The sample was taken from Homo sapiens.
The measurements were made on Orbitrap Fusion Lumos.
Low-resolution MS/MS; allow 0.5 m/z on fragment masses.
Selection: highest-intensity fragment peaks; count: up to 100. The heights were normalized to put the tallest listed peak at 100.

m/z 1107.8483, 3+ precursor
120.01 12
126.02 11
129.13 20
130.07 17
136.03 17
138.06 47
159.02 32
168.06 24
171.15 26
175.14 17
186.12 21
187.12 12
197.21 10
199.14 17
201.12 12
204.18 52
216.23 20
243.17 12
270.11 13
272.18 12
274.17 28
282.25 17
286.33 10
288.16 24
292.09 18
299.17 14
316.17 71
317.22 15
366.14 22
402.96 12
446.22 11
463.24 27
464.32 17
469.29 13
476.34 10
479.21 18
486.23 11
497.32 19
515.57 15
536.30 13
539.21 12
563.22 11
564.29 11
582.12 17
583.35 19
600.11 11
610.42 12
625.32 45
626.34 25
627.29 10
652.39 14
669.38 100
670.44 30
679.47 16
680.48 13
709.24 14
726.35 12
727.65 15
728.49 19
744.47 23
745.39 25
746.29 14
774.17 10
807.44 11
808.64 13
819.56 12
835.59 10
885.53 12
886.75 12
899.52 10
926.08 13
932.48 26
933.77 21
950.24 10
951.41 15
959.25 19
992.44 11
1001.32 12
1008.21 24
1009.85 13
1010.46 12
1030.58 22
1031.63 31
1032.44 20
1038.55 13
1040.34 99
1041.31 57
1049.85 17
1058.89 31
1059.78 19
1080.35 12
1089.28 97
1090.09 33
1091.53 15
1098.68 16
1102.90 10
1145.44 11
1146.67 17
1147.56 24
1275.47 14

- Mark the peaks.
  120.01 imm. F; 136.03 imm. Y; 159.02 imm. W; 175.14 y1; 288.16 a2; 316.17 b2; 463.24 b3; 610.42 b4; 652.39 y7-NH3; 669.38 y7; 670.44 y7 13C; 885.53 b16²⁺; 932.48 y10-H3PO4; 1030.58 y10 or b8; 1031.63 y21-H2O²⁺; 1040.34 y21²⁺ or y22-H3PO4²⁺; 1089.28 y22²⁺; 1145.44 b9; 1146.67 y23²⁺ or b21²⁺; 1275.47 y26²⁺

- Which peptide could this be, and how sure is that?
  WEFFYGSLDPPSSGAKPPEQAPPS(+79.97)PPGVGSR (confidence 95%)

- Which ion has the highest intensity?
  The identity of the m/z 669.38 peak is y7: the last 7 residues (PPGVGSR), charge 1+.

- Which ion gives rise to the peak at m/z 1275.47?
  The peak at m/z 1275.47 belongs to y26²⁺, i.e. the last 26 residues (GSLDPPSSGAKPPEQAPPSPPGVGSR), charge 2+.